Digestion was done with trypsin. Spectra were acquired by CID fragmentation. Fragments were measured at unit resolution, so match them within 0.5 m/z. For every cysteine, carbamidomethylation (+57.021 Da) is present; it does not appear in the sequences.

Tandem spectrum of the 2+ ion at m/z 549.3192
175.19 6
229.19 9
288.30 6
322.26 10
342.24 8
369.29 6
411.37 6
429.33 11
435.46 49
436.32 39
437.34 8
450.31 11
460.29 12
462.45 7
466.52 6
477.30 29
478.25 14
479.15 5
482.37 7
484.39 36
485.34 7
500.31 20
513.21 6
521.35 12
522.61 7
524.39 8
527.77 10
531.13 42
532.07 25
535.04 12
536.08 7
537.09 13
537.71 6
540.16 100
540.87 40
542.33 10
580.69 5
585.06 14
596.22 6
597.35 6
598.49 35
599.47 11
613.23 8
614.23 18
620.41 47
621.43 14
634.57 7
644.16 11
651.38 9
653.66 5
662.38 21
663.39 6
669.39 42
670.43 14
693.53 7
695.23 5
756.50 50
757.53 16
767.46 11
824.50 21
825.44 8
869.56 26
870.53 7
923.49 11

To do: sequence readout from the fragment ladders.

The precursor at m/z 549.3192, charge 2+, has a neutral mass of 1096.624 Da.

y fragments, read from the C-terminus, starting with one water and one proton (19.018):
y1 175.19: +156.17 = R
y2 288.30: +113.11 = L/I
y4 484.39: +196.09 = a gap that fits P + V (order open)
y5 598.49: +114.10 = N
y6 669.39: +70.90 = A
y7 756.50: +87.11 = S
y8 869.56: +113.06 = L/I
Step from the last y ion to MH+: 228.07 = a gap that fits D + L/I, or E + V, or M + P, or N + N (order open)

The b ladder begins at 1.007 (a proton) and is read from the N-terminus:
b2 229.19: +228.18 = a gap that fits D + L/I, or E + V, or M + P, or N + N (order open)
b3 342.24: +113.05 = L/I
b4 429.33: +87.09 = S
b5 500.31: +70.98 = A
b6 614.23: +113.92 = N
b? 923.49: +309.26 = a gap (residues unknown)
Last b ion to whole peptide (MH+, less water): 156.13 = R

Result: {228.18}LSAN{196.09}LR, incomplete where a mass is shown. L stands for leucine or isoleucine, which have the same mass.

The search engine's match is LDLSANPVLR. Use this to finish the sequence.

228.18 Da is LD, whose residues add up to 228.111.
196.09 Da is PV, whose residues add up to 196.121.
The peptide's calculated mass is 1096.624 Da.

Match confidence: 0.99
Explained peaks:
ion	m/z
precursor-H2O^2	540.16
y7	756.50
y8^2	435.46
y6	669.39
y4	484.39
y5	598.49
y8	869.56
b5	500.31
b6	614.23
y7 isotope	757.53
y6 isotope	670.43
b9	923.49
y5 isotope	599.47
b4	429.33
b2	229.19
b3	342.24
y4 isotope	485.34
b7-H2O	693.53
b5-H2O	482.37
y8 isotope	870.53
y2	288.30
b4-H2O	411.37
b6-NH3	597.35
y3-H2O	369.29
y1	175.19